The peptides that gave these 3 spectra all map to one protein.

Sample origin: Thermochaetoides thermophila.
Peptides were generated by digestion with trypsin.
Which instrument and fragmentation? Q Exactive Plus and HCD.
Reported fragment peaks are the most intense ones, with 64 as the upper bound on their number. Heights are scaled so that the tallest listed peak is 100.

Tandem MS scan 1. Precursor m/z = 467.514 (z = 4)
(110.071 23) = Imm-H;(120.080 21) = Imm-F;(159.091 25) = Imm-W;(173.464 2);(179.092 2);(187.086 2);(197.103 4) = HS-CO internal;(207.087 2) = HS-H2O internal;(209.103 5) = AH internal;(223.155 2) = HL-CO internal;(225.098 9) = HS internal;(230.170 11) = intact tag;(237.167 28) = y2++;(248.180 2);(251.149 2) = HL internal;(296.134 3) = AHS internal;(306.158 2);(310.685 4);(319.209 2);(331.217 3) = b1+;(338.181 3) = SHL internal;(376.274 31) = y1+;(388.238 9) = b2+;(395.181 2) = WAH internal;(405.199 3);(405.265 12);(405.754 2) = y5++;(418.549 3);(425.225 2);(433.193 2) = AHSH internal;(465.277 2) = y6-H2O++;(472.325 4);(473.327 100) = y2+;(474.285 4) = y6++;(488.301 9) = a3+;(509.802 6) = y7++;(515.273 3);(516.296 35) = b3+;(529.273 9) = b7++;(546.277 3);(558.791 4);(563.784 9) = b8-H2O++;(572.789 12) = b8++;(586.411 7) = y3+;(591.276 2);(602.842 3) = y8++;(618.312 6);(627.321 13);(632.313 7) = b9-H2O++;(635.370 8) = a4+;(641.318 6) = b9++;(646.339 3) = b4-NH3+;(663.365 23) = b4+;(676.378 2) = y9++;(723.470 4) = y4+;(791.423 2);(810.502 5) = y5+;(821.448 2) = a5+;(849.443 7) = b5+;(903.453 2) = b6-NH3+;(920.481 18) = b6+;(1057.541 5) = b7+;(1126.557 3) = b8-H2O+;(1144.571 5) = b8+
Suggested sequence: (tmt)-TGQFWAHSHLPK(tmt)
Probability correct: 0.99

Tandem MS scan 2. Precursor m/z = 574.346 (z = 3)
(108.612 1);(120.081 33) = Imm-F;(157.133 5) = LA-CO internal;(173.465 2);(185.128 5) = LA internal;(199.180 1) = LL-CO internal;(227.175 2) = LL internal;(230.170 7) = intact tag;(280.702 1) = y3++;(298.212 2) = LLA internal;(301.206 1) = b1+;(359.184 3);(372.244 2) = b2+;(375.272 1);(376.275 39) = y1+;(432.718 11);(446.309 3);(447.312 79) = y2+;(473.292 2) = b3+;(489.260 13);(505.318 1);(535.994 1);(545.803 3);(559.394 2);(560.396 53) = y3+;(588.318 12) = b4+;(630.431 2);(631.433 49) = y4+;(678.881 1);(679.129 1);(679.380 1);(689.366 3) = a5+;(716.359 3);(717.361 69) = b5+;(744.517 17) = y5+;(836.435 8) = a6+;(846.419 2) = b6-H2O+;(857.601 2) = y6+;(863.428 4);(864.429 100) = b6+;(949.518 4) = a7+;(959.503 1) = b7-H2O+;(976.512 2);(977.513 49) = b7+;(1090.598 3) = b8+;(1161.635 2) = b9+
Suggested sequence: (tmt)-AATDEFLLALAK(tmt)
Probability correct: 0.99

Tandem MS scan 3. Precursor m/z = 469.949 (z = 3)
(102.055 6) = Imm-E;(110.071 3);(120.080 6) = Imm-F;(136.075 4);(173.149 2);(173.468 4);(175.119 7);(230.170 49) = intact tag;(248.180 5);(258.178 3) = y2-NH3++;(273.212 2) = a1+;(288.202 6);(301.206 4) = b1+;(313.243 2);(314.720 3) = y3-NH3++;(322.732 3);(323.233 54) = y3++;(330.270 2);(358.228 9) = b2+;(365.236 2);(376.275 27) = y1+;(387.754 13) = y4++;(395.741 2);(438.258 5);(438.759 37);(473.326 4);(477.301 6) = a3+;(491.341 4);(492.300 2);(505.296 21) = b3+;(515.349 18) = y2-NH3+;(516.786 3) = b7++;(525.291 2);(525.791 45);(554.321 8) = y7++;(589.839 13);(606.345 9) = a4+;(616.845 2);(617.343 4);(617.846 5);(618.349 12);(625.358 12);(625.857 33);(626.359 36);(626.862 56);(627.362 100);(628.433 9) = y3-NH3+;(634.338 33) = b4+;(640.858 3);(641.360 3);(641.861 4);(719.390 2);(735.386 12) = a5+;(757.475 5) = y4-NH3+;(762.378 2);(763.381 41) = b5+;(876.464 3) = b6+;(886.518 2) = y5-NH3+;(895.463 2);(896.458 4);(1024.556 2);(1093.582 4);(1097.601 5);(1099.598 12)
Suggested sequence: (tmt)-AGFEELRK(tmt)
Probability correct: 0.99

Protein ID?
acetylornithine transaminase (CTHT_0015760, G0S227, Chaetomium thermophilum).

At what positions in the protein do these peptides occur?
AATDEFLLALAK (252-263), TGQFWAHSHLPK (284-295), AGFEELRK (371-378).

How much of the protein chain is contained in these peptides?
32 of 452 residues (7%).